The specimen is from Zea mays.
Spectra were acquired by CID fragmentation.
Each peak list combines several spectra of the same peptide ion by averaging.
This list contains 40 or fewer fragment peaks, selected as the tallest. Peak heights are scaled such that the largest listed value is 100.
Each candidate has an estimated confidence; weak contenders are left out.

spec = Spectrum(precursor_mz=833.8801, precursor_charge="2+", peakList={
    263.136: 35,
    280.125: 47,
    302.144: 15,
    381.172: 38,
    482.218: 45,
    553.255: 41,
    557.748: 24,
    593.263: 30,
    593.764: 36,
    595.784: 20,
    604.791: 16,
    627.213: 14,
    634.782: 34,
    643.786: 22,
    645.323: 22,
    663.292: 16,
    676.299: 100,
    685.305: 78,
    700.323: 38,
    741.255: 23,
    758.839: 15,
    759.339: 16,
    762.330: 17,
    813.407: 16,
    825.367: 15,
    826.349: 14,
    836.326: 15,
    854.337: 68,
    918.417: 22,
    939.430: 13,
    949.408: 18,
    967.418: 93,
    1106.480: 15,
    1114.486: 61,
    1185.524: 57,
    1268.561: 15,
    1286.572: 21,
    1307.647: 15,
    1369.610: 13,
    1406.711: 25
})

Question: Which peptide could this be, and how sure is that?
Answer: EEAC[Carbamidomethyl]HNLLFATTFN (99%)

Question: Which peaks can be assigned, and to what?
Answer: 967.418 b8 | 685.305 b12-H2O 2+ | 854.337 b7 | 1114.486 b9 | 1185.524 b10 | 280.125 y2 | 482.218 y4 | 553.255 y5 | 381.172 y3 | 700.323 y6 | 593.764 b10 2+ iso1 | 634.782 b11-H2O 2+ | 593.263 b10 2+ | 557.748 b9 2+ | 741.255 b6 | 643.786 b11 2+ | 1286.572 b11 | 949.408 b8-H2O | 759.339 b13-NH3 2+ | 813.407 y7 | 758.839 b13-H2O 2+ | 1268.561 b11-H2O | 825.367 parent-NH3 2+ | 836.326 b7-H2O | 826.349 a7 | 627.213 b5 | 939.430 a8 | 1369.610 b12-H2O

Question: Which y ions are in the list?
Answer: y2, y3, y4, y5, y6 and y7.

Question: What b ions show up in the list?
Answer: b5, b6, b7, b8, b9, b10 and b11.

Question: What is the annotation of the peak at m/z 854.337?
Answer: The annotation at m/z 854.337 is b7, which stands for the first 7 residues (EEACHNL), charge 1+.